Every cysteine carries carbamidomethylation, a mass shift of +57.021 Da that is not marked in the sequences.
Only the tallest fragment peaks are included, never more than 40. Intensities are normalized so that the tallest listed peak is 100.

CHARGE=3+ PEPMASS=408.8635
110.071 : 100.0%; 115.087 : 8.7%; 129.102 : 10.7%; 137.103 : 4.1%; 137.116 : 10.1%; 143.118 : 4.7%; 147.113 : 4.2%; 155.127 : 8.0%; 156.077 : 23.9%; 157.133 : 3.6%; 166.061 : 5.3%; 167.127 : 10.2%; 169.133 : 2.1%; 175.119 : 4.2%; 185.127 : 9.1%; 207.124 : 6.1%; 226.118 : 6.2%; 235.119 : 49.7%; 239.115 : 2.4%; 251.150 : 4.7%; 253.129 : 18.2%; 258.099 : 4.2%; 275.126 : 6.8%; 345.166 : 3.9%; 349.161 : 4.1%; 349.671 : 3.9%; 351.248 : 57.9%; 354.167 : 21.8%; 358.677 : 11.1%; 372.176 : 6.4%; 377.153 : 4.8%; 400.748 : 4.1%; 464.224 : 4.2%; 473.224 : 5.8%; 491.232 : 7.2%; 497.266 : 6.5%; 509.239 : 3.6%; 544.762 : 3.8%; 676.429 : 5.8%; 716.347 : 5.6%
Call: HPHHPQHTPH 0.99
Modifications: none
Formula: C54H73N21O13
Matched intensity: 60%
Bonds covered: 6 of 9
Taxon: Homo sapiens
Labelled peaks:
110.071 : 100.0% <imm H>; 115.087 : 8.7% <?>; 129.102 : 10.7% <?>; 137.103 : 4.1% <?>; 137.116 : 10.1% <?>; 143.118 : 4.7% <?>; 147.113 : 4.2% <?>; 155.127 : 8.0% <?>; 156.077 : 23.9% <y1>; 157.133 : 3.6% <?>; 166.061 : 5.3% <?>; 167.127 : 10.2% <?>; 169.133 : 2.1% <?>; 175.119 : 4.2% <?>; 185.127 : 9.1% <?>; 207.124 : 6.1% <a2>; 226.118 : 6.2% <internal-PQ>; 235.119 : 49.7% <b2>; 239.115 : 2.4% <internal-HT>; 251.150 : 4.7% <?>; 253.129 : 18.2% <y2>; 258.099 : 4.2% <?>; 275.126 : 6.8% <internal-HH>; 345.166 : 3.9% <?>; 349.161 : 4.1% <?>; 349.671 : 3.9% <y6-18^2+>; 351.248 : 57.9% <?>; 354.167 : 21.8% <b3-18>; 358.677 : 11.1% <y6^2+>; 372.176 : 6.4% <b3>; 377.153 : 4.8% <?>; 400.748 : 4.1% <?>; 464.224 : 4.2% <internal-PQHT>; 473.224 : 5.8% <y4-18>; 491.232 : 7.2% <y4>; 497.266 : 6.5% <?>; 509.239 : 3.6% <b4>; 544.762 : 3.8% <?>; 676.429 : 5.8% <?>; 716.347 : 5.6% <y6>

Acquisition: Source species: Homo sapiens. Conditions of this sample: material: formalin-fixed paraffin-embedded tumor tissue; clinical group: diffuse large B-cell lymphoma; mixed: patient tumor and super-SILAC cell line standard; extract: tryptic peptides, strong anion exchange fractionation. Peptides were fragmented with HCD.